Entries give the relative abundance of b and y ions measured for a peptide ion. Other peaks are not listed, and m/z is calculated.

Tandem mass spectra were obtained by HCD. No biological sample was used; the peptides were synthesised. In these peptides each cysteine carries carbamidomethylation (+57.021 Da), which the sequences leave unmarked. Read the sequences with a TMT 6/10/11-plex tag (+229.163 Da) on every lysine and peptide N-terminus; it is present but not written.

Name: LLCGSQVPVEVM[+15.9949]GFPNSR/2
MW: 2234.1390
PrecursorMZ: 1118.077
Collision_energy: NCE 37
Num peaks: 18
175.12 19 y1
262.15 6 y2
343.25 100 b1
376.19 3 y3
456.34 53 b2
473.25 32 y4
616.37 26 b3
620.32 7 y5
673.39 17 b4
677.34 21 y6
760.42 32 b5
888.48 86 b6
923.44 3 y8
987.55 76 b7
1183.67 6 b9
1248.60 5 y11
1312.71 6 b10
1411.78 5 b11

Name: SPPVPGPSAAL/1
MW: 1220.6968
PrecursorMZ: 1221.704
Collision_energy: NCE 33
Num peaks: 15
317.20 28 b1
414.26 4 b2
458.26 9 y5
511.31 4 b3
515.28 3 y6
610.38 87 b4
612.34 100 y7
707.43 1 b5
711.40 3 y8
764.45 7 b6
808.46 3 y9
905.51 94 y10
948.54 2 b8
1019.57 4 b9
1090.61 4 b10

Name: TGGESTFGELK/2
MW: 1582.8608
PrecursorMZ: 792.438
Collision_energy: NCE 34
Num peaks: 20
331.22 48 b1
376.28 100 y1
388.24 20 b2
445.26 15 b3
489.36 73 y2
574.30 52 b4
618.40 13 y3
661.34 26 b5
675.42 53 y4
762.38 36 b6
822.49 33 y5
909.45 23 b7
923.54 15 y6
966.47 13 b8
1010.57 25 y7
1095.52 47 b9
1139.61 5 y8
1196.64 6 y9
1208.60 19 b10
1253.66 20 y10

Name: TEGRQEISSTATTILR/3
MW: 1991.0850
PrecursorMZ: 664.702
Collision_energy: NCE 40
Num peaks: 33
175.12 100 y1
288.20 13 y2
331.22 14 b1
337.20 29 b4^2+
401.22 4 b5^2+
401.29 7 y3
460.26 22 b2
465.75 32 b6^2+
475.27 2 y9^2+
502.33 9 y4
517.28 12 b3
522.29 8 b7^2+
565.80 7 b8^2+
603.38 18 y5
609.32 13 b9^2+
659.84 33 b10^2+
673.38 13 b4
674.42 21 y6
695.36 36 b11^2+
738.41 2 y13^2+
745.89 33 b12^2+
766.92 27 y14^2+
775.47 18 y7
796.41 22 b13^2+
831.44 9 y15^2+
852.95 6 b14^2+
862.50 33 y8
909.49 16 b15^2+
930.48 4 b6
949.53 71 y9
1062.62 30 y10
1191.66 14 y11
1319.72 13 y12

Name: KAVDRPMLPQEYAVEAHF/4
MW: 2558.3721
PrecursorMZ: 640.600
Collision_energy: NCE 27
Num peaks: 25
166.09 8 y1
303.15 42 y2
374.18 18 y3
436.78 5 b4^2+
457.28 3 b8^3+
489.64 3 b9^3+
503.22 5 y4
532.32 13 b10^3+
575.34 37 b11^3+
595.78 5 y10^2+
602.29 5 y5
629.69 45 b12^3+
653.37 100 b13^3+
673.33 5 y6
685.42 11 b8^2+
686.39 42 b14^3+
729.41 68 b15^3+
753.09 24 b16^3+
797.98 3 b10^2+
836.39 3 y7
862.50 13 b11^2+
944.03 5 b12^2+
979.55 16 b13^2+
1029.08 5 b14^2+
1093.61 3 b15^2+

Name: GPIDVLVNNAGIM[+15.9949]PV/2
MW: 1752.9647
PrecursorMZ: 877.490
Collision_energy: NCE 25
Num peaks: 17
215.14 100 y2
362.17 53 y3
475.26 1 y4
497.33 3 b3
532.28 2 y5
612.36 31 b4
711.42 12 b5
717.36 2 y7
824.51 18 b6
831.40 2 y8
923.58 26 b7
1037.62 9 b8
1151.66 11 b9
1222.70 18 b10
1279.72 12 b11
1392.80 25 b12
1539.84 20 b13

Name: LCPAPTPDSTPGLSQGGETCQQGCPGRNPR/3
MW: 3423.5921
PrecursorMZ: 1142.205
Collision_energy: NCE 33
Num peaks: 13
272.17 12 y2
343.25 50 b1
503.28 88 b2
671.37 50 b4
715.82 12 y12^2+
869.48 25 b6
1078.49 25 y20^2+
1081.55 38 b8
1172.53 100 y22^2+
1269.63 12 b10
1377.62 25 y26^2+
1461.66 38 y28^2+
1541.68 12 y29^2+

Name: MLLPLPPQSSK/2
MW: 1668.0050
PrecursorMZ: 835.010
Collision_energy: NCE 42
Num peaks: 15
361.21 100 b1
376.28 13 y1
388.23 6 y5^2+
436.76 13 y6^2+
463.31 11 y2
474.29 100 b2
550.34 17 y3
587.38 54 b3
678.40 7 y4
684.43 5 b4
775.45 24 y5
797.52 6 b5
872.50 57 y6
985.59 2 y7
1082.64 4 y8

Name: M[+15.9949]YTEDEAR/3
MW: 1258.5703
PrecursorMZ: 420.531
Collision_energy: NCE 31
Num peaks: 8
175.12 23 y1
246.16 66 y2
375.20 53 y3
490.23 100 y4
540.27 71 b2
619.27 75 y5
641.32 3 b3
720.32 55 y6

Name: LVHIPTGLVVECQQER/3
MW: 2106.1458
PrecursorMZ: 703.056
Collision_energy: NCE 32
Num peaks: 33
175.12 7 y1
290.19 35 b3^2+
304.16 3 y2
343.25 7 b1
346.74 14 b4^2+
360.66 1 y5^2+
395.26 4 b5^2+
432.22 4 y3
442.32 28 b2
445.79 5 b6^2+
474.30 24 b7^2+
474.71 1 y7^2+
524.25 1 y8^2+
530.84 34 b8^2+
560.28 5 y4
579.38 100 b3
580.37 37 b9^2+
629.91 4 b10^2+
692.47 76 b4
694.43 4 b11^2+
708.35 23 y12^2+
720.31 20 y5
764.89 2 y13^2+
849.35 39 y6
947.59 2 b7
948.42 59 y7
1047.49 32 y8
1060.67 2 b8
1159.74 1 b9
1160.57 5 y9
1217.59 17 y10
1318.64 10 y11
1415.69 20 y12

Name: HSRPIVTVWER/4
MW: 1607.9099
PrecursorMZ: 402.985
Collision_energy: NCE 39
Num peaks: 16
175.12 61 y1
184.12 2 b1^2+
274.17 2 b5^3+
304.16 37 y2
305.68 22 b3^2+
354.21 17 b4^2+
367.23 10 b1
410.75 70 b5^2+
454.26 4 b2
460.29 30 b6^2+
490.24 100 y3
510.81 21 b7^2+
589.31 19 y4
610.36 3 b3
690.36 8 y5
820.50 5 b5

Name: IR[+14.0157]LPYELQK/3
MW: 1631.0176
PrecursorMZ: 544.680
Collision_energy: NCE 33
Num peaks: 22
252.67 9 y2^2+
257.19 14 b2^2+
309.21 12 y3^2+
313.73 12 b3^2+
343.25 6 b1
362.26 3 b4^2+
376.28 78 y1
443.79 13 b5^2+
503.79 10 y6^2+
504.33 100 y2
508.31 81 b6^2+
513.37 2 b2
560.33 3 y7^2+
564.85 26 b7^2+
617.42 64 y3
628.88 16 b8^2+
645.39 3 y8^2+
746.46 23 y4
886.57 2 b5
909.52 4 y5
1006.58 9 y6
1015.61 8 b6

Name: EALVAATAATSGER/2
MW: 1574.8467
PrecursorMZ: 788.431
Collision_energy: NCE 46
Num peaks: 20
175.12 53 y1
304.16 3 y2
359.21 93 b1
361.18 8 y3
430.25 100 b2
448.22 9 y4
543.33 73 b3
549.26 5 y5
620.30 5 y6
642.40 54 b4
691.34 6 y7
713.44 34 b5
784.48 14 b6
792.38 5 y8
863.42 5 y9
885.52 3 b7
934.46 8 y10
1033.53 6 y11
1146.61 3 y12
1217.65 4 y13